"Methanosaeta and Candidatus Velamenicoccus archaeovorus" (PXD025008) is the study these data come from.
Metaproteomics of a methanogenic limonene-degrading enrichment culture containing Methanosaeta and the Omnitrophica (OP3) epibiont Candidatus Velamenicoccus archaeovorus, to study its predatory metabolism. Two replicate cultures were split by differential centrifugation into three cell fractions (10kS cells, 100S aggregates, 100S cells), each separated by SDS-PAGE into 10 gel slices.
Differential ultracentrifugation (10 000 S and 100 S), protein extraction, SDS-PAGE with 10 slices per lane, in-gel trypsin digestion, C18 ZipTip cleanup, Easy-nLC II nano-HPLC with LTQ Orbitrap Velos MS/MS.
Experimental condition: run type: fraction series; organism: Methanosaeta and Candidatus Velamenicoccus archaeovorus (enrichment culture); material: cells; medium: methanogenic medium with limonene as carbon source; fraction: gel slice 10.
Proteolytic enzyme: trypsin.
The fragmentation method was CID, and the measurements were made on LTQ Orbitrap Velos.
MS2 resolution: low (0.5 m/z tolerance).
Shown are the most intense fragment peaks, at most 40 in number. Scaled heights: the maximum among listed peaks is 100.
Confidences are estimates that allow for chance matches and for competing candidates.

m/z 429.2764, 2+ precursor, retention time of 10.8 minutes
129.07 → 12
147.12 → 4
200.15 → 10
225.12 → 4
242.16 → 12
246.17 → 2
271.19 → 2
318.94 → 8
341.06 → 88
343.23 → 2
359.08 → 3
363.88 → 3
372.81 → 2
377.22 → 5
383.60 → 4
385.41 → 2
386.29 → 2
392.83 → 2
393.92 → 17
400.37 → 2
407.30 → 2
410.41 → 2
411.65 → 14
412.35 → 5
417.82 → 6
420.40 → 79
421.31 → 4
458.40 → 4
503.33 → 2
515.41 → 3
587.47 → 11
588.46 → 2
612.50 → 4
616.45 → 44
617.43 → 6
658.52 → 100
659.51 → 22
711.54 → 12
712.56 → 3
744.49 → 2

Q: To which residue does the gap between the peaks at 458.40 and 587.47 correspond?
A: The interval measures 129.07 and matches glutamate (E), residue mass 129.04.

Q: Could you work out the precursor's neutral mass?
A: 856.538 Da. Working: subtract the proton mass 1.00728 from the m/z, then multiply by 2.

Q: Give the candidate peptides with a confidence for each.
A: AKAEVLVK (confidence 99%)

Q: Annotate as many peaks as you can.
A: y1 (147.12), y2 (246.17), y4 (458.40), y5 (587.47), y6 (658.52), y7++ (393.92), b2 (200.15), b3 (271.19), b4 (400.37), b6 (612.50), b7 (711.54), y1-H2O (129.07), precursor-H2O++ (420.40), y5 M+1 (588.46), y6 M+1 (659.51), b7 M+1 (712.56)

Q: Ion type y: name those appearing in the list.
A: y1, y2, y4, y5, y6 and y7.

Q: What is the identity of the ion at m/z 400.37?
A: m/z 400.37, ion b4, the first 4 residues (AKAE), charge 1+.